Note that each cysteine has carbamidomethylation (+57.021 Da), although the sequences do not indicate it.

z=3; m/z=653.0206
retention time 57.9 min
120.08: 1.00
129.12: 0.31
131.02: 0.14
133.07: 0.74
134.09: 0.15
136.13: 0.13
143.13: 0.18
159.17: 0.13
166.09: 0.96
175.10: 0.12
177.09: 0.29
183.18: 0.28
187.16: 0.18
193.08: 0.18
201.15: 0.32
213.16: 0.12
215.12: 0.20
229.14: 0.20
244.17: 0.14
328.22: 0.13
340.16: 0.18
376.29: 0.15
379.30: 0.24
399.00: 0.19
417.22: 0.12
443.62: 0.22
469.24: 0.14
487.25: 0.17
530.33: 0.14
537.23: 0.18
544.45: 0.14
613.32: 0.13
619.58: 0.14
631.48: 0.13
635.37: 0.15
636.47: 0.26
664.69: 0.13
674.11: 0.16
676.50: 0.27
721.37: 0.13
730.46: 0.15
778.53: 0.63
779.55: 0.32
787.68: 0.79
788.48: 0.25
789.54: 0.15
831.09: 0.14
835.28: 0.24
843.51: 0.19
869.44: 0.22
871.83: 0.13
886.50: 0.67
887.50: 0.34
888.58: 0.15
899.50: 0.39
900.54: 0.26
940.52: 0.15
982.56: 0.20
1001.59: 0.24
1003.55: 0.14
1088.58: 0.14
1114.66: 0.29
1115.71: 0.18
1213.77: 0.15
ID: ITDSVDLVLDPLGGADTKK
Probability correct: 0.99
Molecular formula: C85H145N21O31 | Calculated mass: 1956.0415 Da | Bond coverage: 11 of 18 | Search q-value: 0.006 | From protein: Enoyl reductase (ER) domain-containing protein (A0A913XHW3) | Organism: Exaiptasia diaphana | Stretches of unproven order: I1-T2, D3-S4, P11-L12, G14-D16, T17-K19
What each peak is: 129.12 [y1-H2O] | 187.16 [a2] | 215.12 [b2] | 376.29 [y3] | 417.22 [b4] | 544.45 [y5-H2O] | 613.32 [b6-H2O] | 619.58 [y6] | 631.48 [b6] | 676.50 [y7] | 721.37 [y14++] | 843.51 [b8] | 886.50 [y9] | 887.50 [y9 13C] | 1001.59 [y10] | 1114.66 [y11] | 1115.71 [y11 13C] | 1213.77 [y12]

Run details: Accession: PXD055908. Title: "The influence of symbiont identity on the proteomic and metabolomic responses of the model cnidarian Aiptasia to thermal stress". Organism of origin: Exaiptasia diaphana. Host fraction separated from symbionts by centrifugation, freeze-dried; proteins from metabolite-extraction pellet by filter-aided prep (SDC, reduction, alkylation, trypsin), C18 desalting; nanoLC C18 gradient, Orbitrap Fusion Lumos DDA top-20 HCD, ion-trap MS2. The sample: material: host tissue fraction (symbionts removed). Cleaved with trypsin. The spectra come from Orbitrap Fusion Lumos, and fragmentation was by HCD. Fragment tolerance: 0.5 m/z.